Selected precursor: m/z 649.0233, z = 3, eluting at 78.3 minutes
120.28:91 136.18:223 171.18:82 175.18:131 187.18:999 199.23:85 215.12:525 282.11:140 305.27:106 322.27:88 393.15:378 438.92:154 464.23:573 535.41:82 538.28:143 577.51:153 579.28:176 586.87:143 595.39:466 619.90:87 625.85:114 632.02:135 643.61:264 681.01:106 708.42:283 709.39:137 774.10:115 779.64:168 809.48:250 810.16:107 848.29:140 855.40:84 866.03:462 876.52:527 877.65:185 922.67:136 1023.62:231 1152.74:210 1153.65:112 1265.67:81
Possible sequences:
* TLIAGSHLEFPALGYVTR	99%
Mods: none
Calculated mass: 1944.0469 Da
Backbone bonds with an ion: 12 of 17
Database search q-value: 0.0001
Observed mass: 1944.048 Da
Order not fixed by the main ion series: T1-L2, G5-H7, Y15-T17
Matched peaks: 120.28 is Imm-F, 136.18 is Imm-Y, 175.18 is y1, 187.18 is a2, 215.12 is b2, 438.92 is y8++, 535.41 is b10++, 538.28 is y4, 595.39 is y5, 708.42 is y6, 709.39 is y6 isotope, 774.10 is y14++, 779.64 is y7, 809.48 is y15++, 866.03 is y16++, 876.52 is y8, 877.65 is y8 isotope, 922.67 is y17++ or b9, 1023.62 is y9, 1152.74 is y10, 1153.65 is y10 isotope, 1265.67 is y11

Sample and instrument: Biological source: Methylorubrum extorquens PA1. Recorded for this sample: strain: PA1; material: bacterial cells; setting: in planta (Arabidopsis thaliana phyllosphere). Peptides were generated by digestion with trypsin. Instrument: Orbitrap Fusion; fragmentation: HCD. The fragment scans are low resolution (about ±0.5 m/z).